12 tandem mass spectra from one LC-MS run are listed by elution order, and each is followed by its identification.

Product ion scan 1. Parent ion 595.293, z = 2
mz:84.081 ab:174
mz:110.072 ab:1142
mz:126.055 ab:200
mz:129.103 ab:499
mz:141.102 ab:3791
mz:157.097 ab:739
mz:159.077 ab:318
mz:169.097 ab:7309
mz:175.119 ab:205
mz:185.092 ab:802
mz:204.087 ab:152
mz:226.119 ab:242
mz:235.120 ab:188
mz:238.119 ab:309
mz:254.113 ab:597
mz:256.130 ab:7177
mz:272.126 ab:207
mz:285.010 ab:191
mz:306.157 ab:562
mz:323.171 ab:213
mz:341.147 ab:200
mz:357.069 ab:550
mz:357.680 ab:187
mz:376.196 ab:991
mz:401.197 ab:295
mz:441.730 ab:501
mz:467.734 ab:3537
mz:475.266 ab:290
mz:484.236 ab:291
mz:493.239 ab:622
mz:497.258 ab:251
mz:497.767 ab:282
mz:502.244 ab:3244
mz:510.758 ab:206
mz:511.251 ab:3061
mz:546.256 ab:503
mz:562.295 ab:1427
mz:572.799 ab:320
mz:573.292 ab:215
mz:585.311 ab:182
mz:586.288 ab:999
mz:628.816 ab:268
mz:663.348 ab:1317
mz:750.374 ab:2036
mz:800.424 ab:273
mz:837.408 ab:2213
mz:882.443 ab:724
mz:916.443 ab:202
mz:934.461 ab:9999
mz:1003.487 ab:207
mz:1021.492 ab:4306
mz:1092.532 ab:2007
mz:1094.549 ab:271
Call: PASPSSTSVGGSR, probability 99%
Peak assignments: 129.103 = int. VG-CO | 141.102 = a2 | 157.097 = int. VG | 159.077 = int. AS | 169.097 = b2 | 175.119 = y1 | 185.092 = int. SP | 238.119 = b3-H2O | 254.113 = int. SPS-H2O | 256.130 = b3 | 272.126 = int. SPS | 323.171 = y7-H2O²⁺ | 376.196 = y4 | 467.734 = y10²⁺ | 475.266 = y5 | 502.244 = y11-H2O²⁺ | 511.251 = y11²⁺ | 562.295 = y6 | 586.288 = precursor-H2O²⁺ | 663.348 = y7 | 750.374 = y8 | 837.408 = y9 | 916.443 = y10-H2O | 934.461 = y10 | 1003.487 = y11-H2O | 1021.492 = y11 | 1092.532 = y12

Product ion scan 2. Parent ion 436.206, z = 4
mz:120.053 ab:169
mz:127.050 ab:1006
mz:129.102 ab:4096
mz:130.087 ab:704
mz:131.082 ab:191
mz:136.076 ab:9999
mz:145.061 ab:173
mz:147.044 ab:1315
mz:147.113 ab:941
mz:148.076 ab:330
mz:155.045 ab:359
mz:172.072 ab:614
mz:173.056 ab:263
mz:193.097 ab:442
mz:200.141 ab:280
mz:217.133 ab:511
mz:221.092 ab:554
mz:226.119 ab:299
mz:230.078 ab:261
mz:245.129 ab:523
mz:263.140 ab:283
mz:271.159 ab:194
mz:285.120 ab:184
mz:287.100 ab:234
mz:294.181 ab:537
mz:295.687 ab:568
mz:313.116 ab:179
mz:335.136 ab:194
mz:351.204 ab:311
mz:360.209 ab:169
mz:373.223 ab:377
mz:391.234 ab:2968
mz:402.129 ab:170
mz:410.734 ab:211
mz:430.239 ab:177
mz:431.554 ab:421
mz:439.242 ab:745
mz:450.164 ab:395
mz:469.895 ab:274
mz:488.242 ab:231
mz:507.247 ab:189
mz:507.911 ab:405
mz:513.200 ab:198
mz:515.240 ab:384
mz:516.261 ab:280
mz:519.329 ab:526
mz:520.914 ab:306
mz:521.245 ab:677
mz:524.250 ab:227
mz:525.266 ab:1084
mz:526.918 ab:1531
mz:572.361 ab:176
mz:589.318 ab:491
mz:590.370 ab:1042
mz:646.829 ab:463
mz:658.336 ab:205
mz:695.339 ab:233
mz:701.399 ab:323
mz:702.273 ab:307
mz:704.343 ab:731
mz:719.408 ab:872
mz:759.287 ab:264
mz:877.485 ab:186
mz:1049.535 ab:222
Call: YGNDDKGDGTEAKPFK, probability 99%
Peak assignments: 129.102 = y1-H2O | 130.087 = y1-NH3 | 136.076 = imm Y | 145.061 = int. GD-CO | 147.113 = y1 | 172.072 = int. GN | 173.056 = int. GD | 193.097 = a2 | 200.141 = int. AK | 217.133 = int. PF-CO | 221.092 = b2 | 230.078 = int. ND | 245.129 = int. PF | 287.100 = int. GND | 294.181 = y2 | 295.687 = y5²⁺ | 335.136 = b3 | 351.204 = y6-H2O²⁺ | 360.209 = y6²⁺ | 373.223 = y3-H2O | 391.234 = y3 | 402.129 = int. GNDD | 410.734 = y7²⁺ | 430.239 = y8-H2O²⁺ | 431.554 = y12³⁺ | 439.242 = y8²⁺ | 450.164 = b4 | 469.895 = y13³⁺ | 488.242 = y9-NH3²⁺ | 507.911 = y14³⁺ | 516.261 = y10-H2O²⁺ | 519.329 = y4 | 525.266 = y10²⁺ | 526.918 = y15³⁺ | 589.318 = y11²⁺ | 590.370 = y5 | 646.829 = y12²⁺ | 695.339 = y13-H2O²⁺ | 701.399 = y6-H2O | 704.343 = y13²⁺ | 719.408 = y6 | 877.485 = y8 | 1049.535 = y10

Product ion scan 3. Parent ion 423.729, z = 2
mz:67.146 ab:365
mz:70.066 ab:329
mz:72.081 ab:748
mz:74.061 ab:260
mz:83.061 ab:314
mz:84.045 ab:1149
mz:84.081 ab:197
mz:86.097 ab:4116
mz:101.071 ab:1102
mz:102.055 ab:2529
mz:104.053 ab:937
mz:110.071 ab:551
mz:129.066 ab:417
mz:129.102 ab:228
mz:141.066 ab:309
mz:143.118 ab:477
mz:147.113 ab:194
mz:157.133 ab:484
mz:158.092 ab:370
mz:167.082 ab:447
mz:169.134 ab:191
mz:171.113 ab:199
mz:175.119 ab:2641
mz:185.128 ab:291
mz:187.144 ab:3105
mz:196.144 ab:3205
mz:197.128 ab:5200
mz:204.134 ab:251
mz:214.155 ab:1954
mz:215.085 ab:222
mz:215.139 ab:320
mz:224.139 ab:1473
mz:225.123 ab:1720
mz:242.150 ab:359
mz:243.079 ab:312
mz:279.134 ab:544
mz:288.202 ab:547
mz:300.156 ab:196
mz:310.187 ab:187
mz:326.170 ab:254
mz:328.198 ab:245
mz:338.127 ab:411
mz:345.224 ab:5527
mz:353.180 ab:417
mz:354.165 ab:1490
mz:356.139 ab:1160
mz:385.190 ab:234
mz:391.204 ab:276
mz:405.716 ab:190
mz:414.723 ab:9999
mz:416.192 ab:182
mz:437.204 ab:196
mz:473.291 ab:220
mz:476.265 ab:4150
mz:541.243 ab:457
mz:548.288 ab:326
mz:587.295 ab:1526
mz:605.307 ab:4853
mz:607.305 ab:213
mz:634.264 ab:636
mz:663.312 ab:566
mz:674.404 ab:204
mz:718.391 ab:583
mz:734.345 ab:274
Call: QLEMGIR, probability 99%
Peak assignments: 84.045 = imm E-H2O | 86.097 = imm L/I | 101.071 = a1 | 102.055 = imm E | 104.053 = imm M | 143.118 = int. GI-CO | 158.092 = y1-NH3 | 171.113 = int. GI | 175.119 = y1 | 214.155 = a2 | 224.139 = b2-H2O | 225.123 = b2-NH3 | 242.150 = b2 | 288.202 = y2 | 328.198 = y3-NH3 | 345.224 = y3 | 353.180 = b3-H2O | 354.165 = b3-NH3 | 414.723 = precursor-H2O²⁺ | 476.265 = y4 | 541.243 = b5-H2O | 587.295 = y5-H2O | 605.307 = y5 | 718.391 = y6
Further peaks fit a co-eluting peptide: LADLMER (2+), giving 185.128 = b2 | 300.156 = b3 | 548.288 = y4 | 663.312 = y5 | 734.345 = y6

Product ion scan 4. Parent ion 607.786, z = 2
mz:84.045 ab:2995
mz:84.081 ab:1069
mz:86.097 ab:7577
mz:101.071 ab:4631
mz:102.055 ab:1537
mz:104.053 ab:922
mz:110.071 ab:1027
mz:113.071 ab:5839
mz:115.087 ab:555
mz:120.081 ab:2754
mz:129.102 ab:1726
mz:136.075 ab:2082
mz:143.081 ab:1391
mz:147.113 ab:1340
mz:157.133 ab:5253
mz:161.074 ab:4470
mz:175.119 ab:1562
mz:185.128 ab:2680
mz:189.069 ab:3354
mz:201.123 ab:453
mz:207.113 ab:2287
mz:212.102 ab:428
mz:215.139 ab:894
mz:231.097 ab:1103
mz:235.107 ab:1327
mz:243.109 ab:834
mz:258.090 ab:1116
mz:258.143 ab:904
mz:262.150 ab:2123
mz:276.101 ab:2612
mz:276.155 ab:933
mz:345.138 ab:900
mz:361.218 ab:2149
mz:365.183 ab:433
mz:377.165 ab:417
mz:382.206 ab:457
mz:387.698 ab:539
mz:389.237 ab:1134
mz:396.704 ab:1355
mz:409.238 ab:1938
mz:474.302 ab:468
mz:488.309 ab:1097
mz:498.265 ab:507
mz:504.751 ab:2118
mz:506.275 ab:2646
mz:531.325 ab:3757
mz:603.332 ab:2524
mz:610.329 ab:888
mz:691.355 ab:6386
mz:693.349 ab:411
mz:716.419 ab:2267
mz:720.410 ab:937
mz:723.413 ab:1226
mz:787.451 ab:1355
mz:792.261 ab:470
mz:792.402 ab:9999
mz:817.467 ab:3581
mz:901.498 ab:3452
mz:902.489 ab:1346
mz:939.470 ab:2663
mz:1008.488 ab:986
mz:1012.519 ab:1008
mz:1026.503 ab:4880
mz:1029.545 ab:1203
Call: GMSFTC[Carbamidomethyl]GLVSR, probability 99%
Peak assignments: 86.097 = imm L/I | 104.053 = imm M | 120.081 = imm F | 161.074 = a2 | 175.119 = y1 | 189.069 = b2 | 207.113 = int. SF-CO | 235.107 = int. SF | 258.090 = b3-H2O | 262.150 = y2 | 276.101 = b3 | 361.218 = y3 | 387.698 = y7-H2O²⁺ | 396.704 = y7²⁺ | 474.302 = y4 | 504.751 = y9-H2O²⁺ | 531.325 = y5 | 691.355 = y6 | 792.402 = y7 | 939.470 = y8 | 1008.488 = y9-H2O | 1026.503 = y9

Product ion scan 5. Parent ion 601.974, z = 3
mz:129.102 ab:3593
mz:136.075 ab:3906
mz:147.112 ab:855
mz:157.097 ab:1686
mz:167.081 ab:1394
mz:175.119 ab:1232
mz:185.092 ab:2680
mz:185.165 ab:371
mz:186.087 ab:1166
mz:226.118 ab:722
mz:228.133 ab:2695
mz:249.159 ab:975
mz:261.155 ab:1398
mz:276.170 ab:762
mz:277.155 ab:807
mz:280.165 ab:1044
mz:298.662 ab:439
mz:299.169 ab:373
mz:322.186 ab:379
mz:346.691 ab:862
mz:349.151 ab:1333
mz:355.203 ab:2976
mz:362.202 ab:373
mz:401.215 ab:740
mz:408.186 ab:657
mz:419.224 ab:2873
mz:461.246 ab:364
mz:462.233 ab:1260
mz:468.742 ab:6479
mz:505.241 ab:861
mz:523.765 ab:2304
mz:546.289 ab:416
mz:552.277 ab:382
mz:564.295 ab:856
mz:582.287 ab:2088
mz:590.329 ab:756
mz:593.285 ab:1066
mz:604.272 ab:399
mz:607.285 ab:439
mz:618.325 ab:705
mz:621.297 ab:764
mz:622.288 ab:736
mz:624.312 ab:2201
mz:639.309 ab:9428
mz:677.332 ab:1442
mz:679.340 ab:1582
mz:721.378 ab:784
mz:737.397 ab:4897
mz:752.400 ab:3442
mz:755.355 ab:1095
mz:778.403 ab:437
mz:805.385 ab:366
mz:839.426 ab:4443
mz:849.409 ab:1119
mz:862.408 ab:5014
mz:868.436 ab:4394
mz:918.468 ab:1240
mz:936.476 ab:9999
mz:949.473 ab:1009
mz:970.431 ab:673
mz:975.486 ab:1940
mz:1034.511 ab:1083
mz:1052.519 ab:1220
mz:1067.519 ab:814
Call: FKGQYLMPSIGYGTNK, probability 99%
Peak assignments: 129.102 = y1-H2O | 136.075 = imm Y | 147.112 = y1 | 157.097 = int. PS-CO | 167.081 = int. PS-H2O | 185.092 = int. PS | 186.087 = int. GQ | 249.159 = int. YL-CO | 261.155 = y2 | 276.170 = b2 | 277.155 = int. YL | 349.151 = int. GQY | 362.202 = y3 | 401.215 = y4-H2O | 419.224 = y4 | 461.246 = b4 | 462.233 = int. GQYL | 468.742 = y9²⁺ | 582.287 = y5 | 607.285 = b5-NH3 | 621.297 = y6-H2O | 622.288 = y6-NH3 | 624.312 = b5 | 639.309 = y6 | 737.397 = b6 | 839.426 = y8 | 868.436 = b7 | 918.468 = y9-H2O | 936.476 = y9 | 1034.511 = b9-H2O | 1052.519 = b9 | 1067.519 = y10

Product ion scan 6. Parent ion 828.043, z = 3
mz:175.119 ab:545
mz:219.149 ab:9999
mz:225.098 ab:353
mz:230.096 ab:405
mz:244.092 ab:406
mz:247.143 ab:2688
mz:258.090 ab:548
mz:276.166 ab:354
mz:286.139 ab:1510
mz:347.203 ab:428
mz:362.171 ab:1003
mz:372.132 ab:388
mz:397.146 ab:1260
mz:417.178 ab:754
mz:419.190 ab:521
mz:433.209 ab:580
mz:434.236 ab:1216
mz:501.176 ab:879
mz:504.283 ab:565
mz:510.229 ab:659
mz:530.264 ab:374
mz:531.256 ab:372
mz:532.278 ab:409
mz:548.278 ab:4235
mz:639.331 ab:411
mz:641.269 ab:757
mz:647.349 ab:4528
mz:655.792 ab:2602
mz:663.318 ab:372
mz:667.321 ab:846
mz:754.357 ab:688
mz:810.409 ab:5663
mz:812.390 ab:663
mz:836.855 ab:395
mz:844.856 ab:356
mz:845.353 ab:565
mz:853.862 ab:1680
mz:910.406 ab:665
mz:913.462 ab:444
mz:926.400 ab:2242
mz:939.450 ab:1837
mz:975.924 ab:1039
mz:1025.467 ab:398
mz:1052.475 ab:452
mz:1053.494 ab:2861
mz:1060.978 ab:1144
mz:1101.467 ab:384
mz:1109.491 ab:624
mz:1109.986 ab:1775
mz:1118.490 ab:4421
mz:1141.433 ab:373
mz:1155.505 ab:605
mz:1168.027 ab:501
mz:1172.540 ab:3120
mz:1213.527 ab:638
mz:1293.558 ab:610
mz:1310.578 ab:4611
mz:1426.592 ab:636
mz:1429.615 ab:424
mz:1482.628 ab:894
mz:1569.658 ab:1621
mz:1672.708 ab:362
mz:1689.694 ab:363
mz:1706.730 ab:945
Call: FVDGLMIHSGDPC[Carbamidomethyl]NEYVNSATR, probability 99%
Peak assignments: 175.119 = y1 | 219.149 = a2 | 225.098 = int. HS | 230.096 = int. PC[Carbamidomethyl]-CO | 244.092 = int. NE | 247.143 = b2 | 258.090 = int. PC[Carbamidomethyl] | 276.166 = y2 | 286.139 = int. DGL | 347.203 = y3 | 362.171 = b3 | 372.132 = int. PC[Carbamidomethyl]N | 397.146 = int. HSGD | 417.178 = int. DGLM | 419.190 = b4 | 434.236 = y4 | 501.176 = int. PC[Carbamidomethyl]NE | 504.283 = a5 | 530.264 = y5-H2O | 531.256 = y5-NH3 | 532.278 = b5 | 548.278 = y5 | 647.349 = y6 | 655.792 = y11²⁺ | 663.318 = b6 | 810.409 = y7 | 836.855 = b15²⁺ | 844.856 = y15-H2O²⁺ | 845.353 = y15-NH3²⁺ | 853.862 = y15²⁺ | 910.406 = y16²⁺ | 913.462 = b8 | 939.450 = y8 | 975.924 = y17²⁺ | 1053.494 = y9 | 1060.978 = y19²⁺ | 1109.491 = y20-H2O²⁺ | 1109.986 = y20-NH3²⁺ | 1118.490 = y20²⁺ | 1168.027 = y21²⁺ | 1172.540 = b11 | 1213.527 = y10 | 1293.558 = y11-NH3 | 1310.578 = y11 | 1429.615 = b13 | 1482.628 = y13 | 1569.658 = y14 | 1672.708 = b15 | 1689.694 = y15-NH3 | 1706.730 = y15

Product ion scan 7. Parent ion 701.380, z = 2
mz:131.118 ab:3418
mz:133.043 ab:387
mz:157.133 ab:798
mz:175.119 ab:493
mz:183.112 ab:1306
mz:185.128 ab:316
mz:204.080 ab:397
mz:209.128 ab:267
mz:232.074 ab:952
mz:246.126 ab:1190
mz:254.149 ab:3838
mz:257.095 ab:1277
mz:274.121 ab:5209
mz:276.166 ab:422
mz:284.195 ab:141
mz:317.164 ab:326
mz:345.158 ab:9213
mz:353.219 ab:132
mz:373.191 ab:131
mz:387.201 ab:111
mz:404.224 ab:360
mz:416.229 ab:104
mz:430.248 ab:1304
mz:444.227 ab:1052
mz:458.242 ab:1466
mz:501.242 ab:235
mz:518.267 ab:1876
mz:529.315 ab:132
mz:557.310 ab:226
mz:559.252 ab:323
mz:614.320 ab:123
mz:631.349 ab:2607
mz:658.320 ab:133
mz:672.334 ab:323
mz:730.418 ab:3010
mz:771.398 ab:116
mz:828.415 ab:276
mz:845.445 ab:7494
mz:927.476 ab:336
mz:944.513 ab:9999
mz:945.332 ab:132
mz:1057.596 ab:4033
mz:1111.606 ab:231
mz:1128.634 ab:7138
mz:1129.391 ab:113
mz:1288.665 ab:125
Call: LC[Carbamidomethyl]AIVDVINQTR, probability 99%
Peak assignments: 133.043 = imm C(cam) | 157.133 = int. AI-CO | 175.119 = y1 | 185.128 = int. AI | 204.080 = int. C[Carbamidomethyl]A-CO | 232.074 = int. C[Carbamidomethyl]A | 246.126 = a2 | 274.121 = b2 | 276.166 = y2 | 284.195 = int. AIV | 317.164 = a3 | 345.158 = b3 | 387.201 = y3-NH3 | 404.224 = y3 | 430.248 = a4 | 444.227 = int. C[Carbamidomethyl]AIV | 458.242 = b4 | 501.242 = y4-NH3 | 518.267 = y4 | 529.315 = a5 | 557.310 = b5 | 614.320 = y5-NH3 | 631.349 = y5 | 672.334 = b6 | 730.418 = y6 | 771.398 = b7 | 828.415 = y7-NH3 | 845.445 = y7 | 944.513 = y8 | 1057.596 = y9 | 1111.606 = y10-NH3 | 1128.634 = y10 | 1288.665 = y11

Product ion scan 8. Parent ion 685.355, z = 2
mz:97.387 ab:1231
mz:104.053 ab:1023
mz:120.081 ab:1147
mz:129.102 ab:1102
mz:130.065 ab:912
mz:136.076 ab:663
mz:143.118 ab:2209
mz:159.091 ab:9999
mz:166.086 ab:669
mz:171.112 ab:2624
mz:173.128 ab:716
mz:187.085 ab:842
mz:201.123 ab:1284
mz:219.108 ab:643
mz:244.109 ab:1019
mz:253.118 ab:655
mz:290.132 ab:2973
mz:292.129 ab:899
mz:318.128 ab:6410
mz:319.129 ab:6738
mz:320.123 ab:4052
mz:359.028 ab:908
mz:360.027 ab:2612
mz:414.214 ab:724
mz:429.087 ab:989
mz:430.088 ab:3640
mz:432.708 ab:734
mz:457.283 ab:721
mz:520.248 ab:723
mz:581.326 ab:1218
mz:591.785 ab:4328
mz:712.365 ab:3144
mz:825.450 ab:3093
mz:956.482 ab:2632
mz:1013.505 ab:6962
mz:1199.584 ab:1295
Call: VAWGMLMGTYLK, probability 99%
Peak assignments: 104.053 = imm M | 129.102 = y1-H2O | 136.076 = imm Y | 143.118 = a2 | 159.091 = imm W | 171.112 = b2 | 244.109 = int. WG | 414.214 = b4 | 581.326 = y5 | 591.785 = y10-NH3²⁺ | 712.365 = y6 | 825.450 = y7 | 956.482 = y8 | 1013.505 = y9 | 1199.584 = y10

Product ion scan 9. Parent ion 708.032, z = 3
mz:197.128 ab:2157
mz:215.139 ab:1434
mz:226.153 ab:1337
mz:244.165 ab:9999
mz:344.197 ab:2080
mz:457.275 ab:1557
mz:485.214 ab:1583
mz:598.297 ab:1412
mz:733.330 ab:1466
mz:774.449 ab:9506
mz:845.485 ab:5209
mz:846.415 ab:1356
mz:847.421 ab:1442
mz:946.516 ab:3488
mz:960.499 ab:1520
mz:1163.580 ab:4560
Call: LTFPGGC[Carbamidomethyl]LIGC[Carbamidomethyl]TAGFLNVPK, probability 90%
Peak assignments: 197.128 = b2-H2O | 215.139 = b2 | 226.153 = y2-H2O | 244.165 = y2 | 344.197 = b3-H2O | 457.275 = y4 | 485.214 = int. PGGC[Carbamidomethyl]L | 598.297 = int. PGGC[Carbamidomethyl]LI | 733.330 = b7 | 774.449 = y7 | 845.485 = y8 | 846.415 = b8 | 847.421 = b8 13C | 1163.580 = y11

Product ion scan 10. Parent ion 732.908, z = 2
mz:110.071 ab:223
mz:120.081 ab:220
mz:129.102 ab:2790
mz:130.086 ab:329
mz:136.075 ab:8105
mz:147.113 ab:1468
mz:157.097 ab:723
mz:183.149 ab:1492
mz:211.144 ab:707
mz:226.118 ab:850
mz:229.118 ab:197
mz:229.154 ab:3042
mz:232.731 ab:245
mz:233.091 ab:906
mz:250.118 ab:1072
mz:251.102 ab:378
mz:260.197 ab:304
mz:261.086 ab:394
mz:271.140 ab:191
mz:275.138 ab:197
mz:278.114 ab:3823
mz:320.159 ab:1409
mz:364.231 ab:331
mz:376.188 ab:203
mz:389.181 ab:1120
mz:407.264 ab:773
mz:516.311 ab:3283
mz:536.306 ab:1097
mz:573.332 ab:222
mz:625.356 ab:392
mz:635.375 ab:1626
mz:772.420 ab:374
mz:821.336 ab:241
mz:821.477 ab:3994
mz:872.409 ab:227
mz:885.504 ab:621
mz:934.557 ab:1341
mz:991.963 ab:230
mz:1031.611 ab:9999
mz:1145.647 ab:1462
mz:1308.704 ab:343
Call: GVYNPLSVVEFIK, probability 99%
Peak assignments: 120.081 = imm F | 129.102 = a2 | 130.086 = y1-NH3 | 136.075 = imm Y | 147.113 = y1 | 157.097 = b2 | 183.149 = int. PL-CO | 211.144 = int. PL | 229.118 = int. VE | 250.118 = int. YN-CO | 260.197 = y2 | 278.114 = int. YN | 320.159 = b3 | 376.188 = int. VEF | 407.264 = y3 | 516.311 = y9²⁺ | 536.306 = y4 | 573.332 = y10²⁺ | 625.356 = int. PLSVVE | 635.375 = y5 | 821.477 = y7 | 934.557 = y8 | 1031.611 = y9 | 1145.647 = y10 | 1308.704 = y11

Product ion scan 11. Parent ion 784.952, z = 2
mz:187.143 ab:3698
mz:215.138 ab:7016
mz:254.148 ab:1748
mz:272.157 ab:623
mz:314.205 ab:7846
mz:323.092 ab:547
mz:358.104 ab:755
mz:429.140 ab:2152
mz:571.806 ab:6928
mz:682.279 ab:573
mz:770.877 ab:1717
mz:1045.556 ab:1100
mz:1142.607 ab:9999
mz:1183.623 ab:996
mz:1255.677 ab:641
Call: TLVLPPETLMDLVK, probability 90%
Peak assignments: 187.143 = a2 | 215.138 = b2 | 314.205 = b3 | 571.806 = y10²⁺ | 1045.556 = y9 | 1142.607 = y10 | 1255.677 = y11

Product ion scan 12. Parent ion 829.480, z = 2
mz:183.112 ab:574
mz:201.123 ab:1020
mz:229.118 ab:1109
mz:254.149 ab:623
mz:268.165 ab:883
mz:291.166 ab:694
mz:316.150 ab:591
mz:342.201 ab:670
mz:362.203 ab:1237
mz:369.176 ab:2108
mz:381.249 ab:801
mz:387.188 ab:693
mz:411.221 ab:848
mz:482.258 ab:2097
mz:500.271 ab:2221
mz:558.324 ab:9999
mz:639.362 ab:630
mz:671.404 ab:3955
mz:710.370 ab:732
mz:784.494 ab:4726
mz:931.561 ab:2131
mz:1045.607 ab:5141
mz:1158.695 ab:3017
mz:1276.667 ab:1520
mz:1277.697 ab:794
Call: LDLSALNFIIPVAGSK, probability 99%
Peak assignments: 201.123 = a2 | 229.118 = b2 | 268.165 = int. PVA | 291.166 = y3 | 316.150 = int. DLS | 342.201 = b3 | 362.203 = y4 | 381.249 = int. IPVA | 387.188 = int. DLSA | 411.221 = b4-H2O | 482.258 = b5-H2O | 500.271 = b5 | 558.324 = y6 | 671.404 = y7 | 710.370 = b7-NH3 | 784.494 = y8 | 931.561 = y9 | 1045.607 = y10 | 1158.695 = y11

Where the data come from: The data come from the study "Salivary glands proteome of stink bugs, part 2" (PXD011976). Species: Nezara viridula. Recorded for this sample: material: salivary glands; sex and stage: mature female; extract: soluble protein extract, trypsin digest. Digested with trypsin. For these measurements the instrument was Q Exactive Plus.